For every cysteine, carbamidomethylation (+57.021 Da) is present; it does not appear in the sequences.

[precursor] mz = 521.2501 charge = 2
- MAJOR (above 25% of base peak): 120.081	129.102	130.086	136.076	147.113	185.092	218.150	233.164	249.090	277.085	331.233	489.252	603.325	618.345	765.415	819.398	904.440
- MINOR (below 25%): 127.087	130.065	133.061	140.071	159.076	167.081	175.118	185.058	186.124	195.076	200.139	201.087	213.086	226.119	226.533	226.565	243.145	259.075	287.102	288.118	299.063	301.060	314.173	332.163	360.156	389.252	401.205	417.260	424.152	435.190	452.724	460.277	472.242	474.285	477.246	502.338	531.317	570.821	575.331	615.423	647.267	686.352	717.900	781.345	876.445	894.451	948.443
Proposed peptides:
#1 M(ox)EFSAELAK, confident, 99%
Modifications: oxidation on M1; Monoisotopic mass: 1040.4848 Da; Error: +0.8 ppm; Protein: ATP synthase subunit c (atpE, A0ABX5QTZ1); Position in protein: 1-9; Precursor neutral mass: 1040.486 Da; Residues whose order the peaks leave open: none
Matched peaks: 120.081 [Imm-F]; 129.102 [y1-18]; 130.086 [y1-17]; 147.113 [y1]; 159.076 [internal-SA]; 200.139 [y2-18]; 201.087 [internal-AE]; 213.086 [b2-64]; 218.150 [y2]; 249.090 [a2]; 259.075 [b2-18]; 277.085 [b2]; 288.118 [internal-SAE]; 314.173 [internal-AEL]; 331.233 [y3]; 360.156 [b3-64]; 401.205 [internal-SAEL]; 424.152 [b3]; 435.190 [internal-EFSA]; 460.277 [y4]; 489.252 [precursor-64(2+)]; 531.317 [y5]; 618.345 [y6]; 647.267 [b6-64]; 765.415 [y7]; 876.445 [y8-18]; 894.451 [y8]
Probably co-isolated: RIFGETDELINKK (3+), giving 389.252 [y3]; 417.260 [b3]; 474.285 [b4]; 502.338 [y4]; 603.325 [b5]; 615.423 [y5]; 819.398 [b7]; 948.443 [b8]

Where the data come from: Source organism: Fervidobacterium changbaicum. Recorded for this sample: strain: CBS-1; genome: CP026721. The protease here was trypsin. For these measurements the instrument was Orbitrap Exploris 480.